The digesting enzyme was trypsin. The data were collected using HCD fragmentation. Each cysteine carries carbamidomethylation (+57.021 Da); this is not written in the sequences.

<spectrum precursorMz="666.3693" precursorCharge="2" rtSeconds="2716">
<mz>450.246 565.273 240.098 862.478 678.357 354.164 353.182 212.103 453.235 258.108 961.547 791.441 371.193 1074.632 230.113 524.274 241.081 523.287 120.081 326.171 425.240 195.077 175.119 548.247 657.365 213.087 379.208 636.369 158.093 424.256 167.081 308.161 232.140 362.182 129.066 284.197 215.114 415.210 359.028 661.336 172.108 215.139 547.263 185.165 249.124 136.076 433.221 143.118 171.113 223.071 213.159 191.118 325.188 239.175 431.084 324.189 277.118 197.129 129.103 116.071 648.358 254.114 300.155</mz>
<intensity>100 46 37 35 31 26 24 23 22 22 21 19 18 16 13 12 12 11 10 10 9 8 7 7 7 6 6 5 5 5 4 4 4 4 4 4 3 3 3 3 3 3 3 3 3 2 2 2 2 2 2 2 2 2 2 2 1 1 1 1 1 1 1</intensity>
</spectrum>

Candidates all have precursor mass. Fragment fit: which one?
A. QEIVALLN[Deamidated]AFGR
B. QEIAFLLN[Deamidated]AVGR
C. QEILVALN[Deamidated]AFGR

Choice A, QEIVALLN[Deamidated]AFGR. b and y ions with a match: 12 for A, 6 for B and 10 for C.

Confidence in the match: 99%
Assignments: 450.246 y4; 565.273 y5; 240.098 b2-18; 862.478 y8; 678.357 y6; 354.164 b3-17; 353.182 b3-18; 453.235 b4-17; 258.108 b2; 961.547 y9; 791.441 y7; 371.193 b3; 1074.632 y10; 230.113 a2; 524.274 b5-17; 241.081 b2-17; 523.287 b5-18; 120.081 imm(F); 175.119 y1; 548.247 y5-17; 657.365 p-18^2; 379.208 y3; 636.369 b6-18; 158.093 y1-17; 232.140 y2; 362.182 y3-17; 284.197 int IVA; 215.114 y2-17; 661.336 y6-17; 185.165 int IV-28; 433.221 y4-17; 143.118 int VA-28; 171.113 int VA; 213.159 int IV; 300.155 int LN[Deamidated]A